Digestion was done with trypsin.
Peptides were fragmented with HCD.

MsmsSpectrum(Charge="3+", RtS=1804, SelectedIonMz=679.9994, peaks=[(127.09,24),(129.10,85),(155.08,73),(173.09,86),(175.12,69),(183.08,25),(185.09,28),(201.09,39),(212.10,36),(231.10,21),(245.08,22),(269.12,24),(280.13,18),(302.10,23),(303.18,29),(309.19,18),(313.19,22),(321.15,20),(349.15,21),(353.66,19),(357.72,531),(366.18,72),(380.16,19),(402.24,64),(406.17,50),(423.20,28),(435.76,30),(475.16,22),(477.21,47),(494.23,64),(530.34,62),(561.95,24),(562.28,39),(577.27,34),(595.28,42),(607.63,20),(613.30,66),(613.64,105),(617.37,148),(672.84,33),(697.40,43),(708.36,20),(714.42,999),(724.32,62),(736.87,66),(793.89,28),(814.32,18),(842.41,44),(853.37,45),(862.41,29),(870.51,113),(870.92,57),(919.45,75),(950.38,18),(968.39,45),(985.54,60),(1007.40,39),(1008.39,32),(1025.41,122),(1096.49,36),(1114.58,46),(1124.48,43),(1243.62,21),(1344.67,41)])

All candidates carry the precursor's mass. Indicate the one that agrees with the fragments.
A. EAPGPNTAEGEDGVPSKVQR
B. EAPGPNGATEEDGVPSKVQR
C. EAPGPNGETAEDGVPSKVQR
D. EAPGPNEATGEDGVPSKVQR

B
Matched b and y ions stand at 18 for A, 22 for B, 20 for C and 18 for D.

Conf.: high, 99%
Fragment annotation:
127.09 internal-PG-28
155.08 internal-PG
173.09 a2
175.12 y1
183.08 b2-18
185.09 internal-PS
201.09 b2
212.10 internal-PN
231.10 internal-TE
245.08 internal-ED
269.12 internal-GPN
280.13 b3-18
302.10 internal-EDG
303.18 y2
309.19 y5^2
313.19 internal-PSK
357.72 y6^2
366.18 internal-PGPN
402.24 y3
423.20 internal-PGPNG
435.76 y8^2
475.16 internal-TEED
494.23 internal-PGPNGA
530.34 y4
613.30 y11-18^2
617.37 y5
672.84 y12^2
697.40 y6-17
708.36 y13^2
714.42 y6
736.87 y14^2
793.89 y15^2
842.41 y16^2
862.41 y17-17^2
870.51 y8
870.92 y17^2
919.45 y18^2
985.54 y9
1114.58 y10
1243.62 y11
1344.67 y12